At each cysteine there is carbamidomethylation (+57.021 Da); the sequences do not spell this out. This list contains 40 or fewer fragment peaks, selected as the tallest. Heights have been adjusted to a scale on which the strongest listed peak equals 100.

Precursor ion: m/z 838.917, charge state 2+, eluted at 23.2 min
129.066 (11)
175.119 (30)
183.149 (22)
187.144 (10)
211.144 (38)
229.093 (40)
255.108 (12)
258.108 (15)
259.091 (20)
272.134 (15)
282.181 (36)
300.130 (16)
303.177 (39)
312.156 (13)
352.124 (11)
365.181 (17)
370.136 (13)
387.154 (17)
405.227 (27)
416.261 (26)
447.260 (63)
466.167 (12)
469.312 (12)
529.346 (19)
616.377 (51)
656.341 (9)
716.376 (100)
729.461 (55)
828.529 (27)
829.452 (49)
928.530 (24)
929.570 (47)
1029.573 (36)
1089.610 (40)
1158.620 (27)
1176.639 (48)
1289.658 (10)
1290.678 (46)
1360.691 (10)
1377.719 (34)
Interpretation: GGNASNSCTVLSLLGAR
Assignment confidence: 0.90
Mods: only the fixed ones | Molecular formula: C67H117N23O25S | Calculated mass: 1675.8312 Da | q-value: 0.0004 | Measured neutral mass: 1675.819 Da | Residues the ladder does not order: G1-N3, G15-A16
Assignments:
129.066 (11) = internal-GA
175.119 (30) = y1
183.149 (22) = ?
187.144 (10) = ?
211.144 (38) = ?
229.093 (40) = b3
255.108 (12) = ?
258.108 (15) = ?
259.091 (20) = ?
272.134 (15) = a4
282.181 (36) = ?
300.130 (16) = b4
303.177 (39) = y3
312.156 (13) = ?
352.124 (11) = ?
365.181 (17) = ?
370.136 (13) = b5-17
387.154 (17) = ?
405.227 (27) = ?
416.261 (26) = y4
447.260 (63) = ?
466.167 (12) = ?
469.312 (12) = ?
529.346 (19) = y5
616.377 (51) = y6
656.341 (9) = ?
716.376 (100) = ?
729.461 (55) = y7
828.529 (27) = y8
829.452 (49) = ?
928.530 (24) = ?
929.570 (47) = y9
1029.573 (36) = ?
1089.610 (40) = y10
1158.620 (27) = y11-18
1176.639 (48) = y11
1289.658 (10) = ?
1290.678 (46) = y12
1360.691 (10) = y13-17
1377.719 (34) = y13

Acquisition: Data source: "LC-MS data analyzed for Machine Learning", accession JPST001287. The sample was obtained from Mus musculus. Method study using machine learning to classify true peptide chromatographic peaks versus noise in LC-MS/MS data. Tryptic digests of a single mouse liver were analysed unlabelled for algorithm training and evaluation, and as a 1:1 mixture of light and heavy dimethyl-labelled peptides for a quantitative test. Sample conditions: strain: C57BL/6; material: liver; health: healthy adult male; extract: tryptic and Lys-C peptides. The peptides result from digestion with trypsin. The mass spectrometer was Q Exactive.